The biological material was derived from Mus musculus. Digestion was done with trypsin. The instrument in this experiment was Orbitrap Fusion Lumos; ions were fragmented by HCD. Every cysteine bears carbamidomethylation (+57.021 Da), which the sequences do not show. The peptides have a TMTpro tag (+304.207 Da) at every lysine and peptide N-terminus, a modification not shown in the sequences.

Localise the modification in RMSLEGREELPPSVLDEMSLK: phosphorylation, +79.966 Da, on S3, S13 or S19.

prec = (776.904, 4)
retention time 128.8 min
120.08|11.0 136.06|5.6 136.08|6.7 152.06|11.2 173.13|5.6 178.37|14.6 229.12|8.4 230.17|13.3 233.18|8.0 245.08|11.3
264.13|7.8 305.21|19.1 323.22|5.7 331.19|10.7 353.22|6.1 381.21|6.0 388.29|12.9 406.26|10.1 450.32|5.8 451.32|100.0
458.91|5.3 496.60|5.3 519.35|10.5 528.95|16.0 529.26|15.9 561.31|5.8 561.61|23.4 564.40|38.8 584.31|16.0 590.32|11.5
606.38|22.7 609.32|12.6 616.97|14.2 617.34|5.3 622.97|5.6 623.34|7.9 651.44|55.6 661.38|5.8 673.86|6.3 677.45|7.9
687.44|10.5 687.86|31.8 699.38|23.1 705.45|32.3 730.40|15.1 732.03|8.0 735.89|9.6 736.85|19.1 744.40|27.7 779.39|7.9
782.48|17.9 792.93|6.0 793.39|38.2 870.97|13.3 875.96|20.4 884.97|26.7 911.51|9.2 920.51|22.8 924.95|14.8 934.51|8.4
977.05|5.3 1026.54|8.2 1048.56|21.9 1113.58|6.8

What is seen for b11+++ at 561.61, b9++ at 736.85 and b10++ at 793.39 fits S3 and does not fit S13. Looking at b11+++ at 561.61, y3 at 651.44 and b10++ at 793.39, the match is with S3, not with S19. The modification lies on S3, hence RMS(ph)LEGREELPPSVLDEMSLK.

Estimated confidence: 0.99
Fragment assignments:
229.12,int. LD
245.08,int. DE
305.21,whole tag
331.19,b3-H3PO4++
381.21,int. PPSV
451.32,y1
529.26,b10+++
561.61,b11+++
564.40,y2
609.32,int. PPSVLD
622.97,b13+++
623.34,b8-H3PO4++
651.44,y3
661.38,b3-H3PO4
687.86,b9-H3PO4++
732.03,b16+++
736.85,b9++
744.40,b10-H3PO4++
782.48,y4
792.93,b11-H3PO4++
793.39,b10++
884.97,b13-H3PO4++
924.95,b13-H2O++
934.51,b14-H3PO4++
1026.54,y6
1048.56,b16-H3PO4++